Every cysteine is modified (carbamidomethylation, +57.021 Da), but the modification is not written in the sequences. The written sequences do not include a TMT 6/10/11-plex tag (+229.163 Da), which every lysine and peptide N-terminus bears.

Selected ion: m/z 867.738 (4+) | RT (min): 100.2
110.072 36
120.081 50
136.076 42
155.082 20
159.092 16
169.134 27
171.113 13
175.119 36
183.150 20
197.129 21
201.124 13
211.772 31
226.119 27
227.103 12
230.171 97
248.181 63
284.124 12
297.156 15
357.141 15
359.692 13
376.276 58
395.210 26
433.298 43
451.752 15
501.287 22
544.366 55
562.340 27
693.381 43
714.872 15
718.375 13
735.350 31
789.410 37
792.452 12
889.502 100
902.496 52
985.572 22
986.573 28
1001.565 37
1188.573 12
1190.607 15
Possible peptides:
* QNM(ox)VAIVTDGTAVLGLGNLGPAGALPVMEGK	fairly confident, 90%
PTMs: oxidation on M3 | Chemical formula: C146[13C]8H261N37[15N]2O46S2 | Backbone bonds with an ion: 10 of 30 | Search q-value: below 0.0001 | Protein's organism: Synechococcus elongatus | Measured neutral mass: 3466.923 Da | Stretches of unproven order: Q1-V4, T8-L25
Peak identities:
110.072 36 ?
120.081 50 ?
136.076 42 ?
155.082 20 ?
159.092 16 ?
169.134 27 ?
171.113 13 ?
175.119 36 ?
183.150 20 ?
197.129 21 ?
201.124 13 ?
211.772 31 ?
226.119 27 int. GPA
227.103 12 ?
230.171 97 whole tag
248.181 63 ?
284.124 12 ?
297.156 15 int. PAGA
357.141 15 ?
359.692 13 ?
376.276 58 y1
395.210 26 ?
433.298 43 y2
451.752 15 ?
501.287 22 ?
544.366 55 ?
562.340 27 y3
693.381 43 y4
714.872 15 ?
718.375 13 b4
735.350 31 ?
789.410 37 b5
792.452 12 y5
889.502 100 y6
902.496 52 b6
985.572 22 ?
986.573 28 ?
1001.565 37 b7
1188.573 12 ?
1190.607 15 ?

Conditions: Biological source: Synechococcus elongatus PCC 7942 = FACHB-805. Digest: trypsin.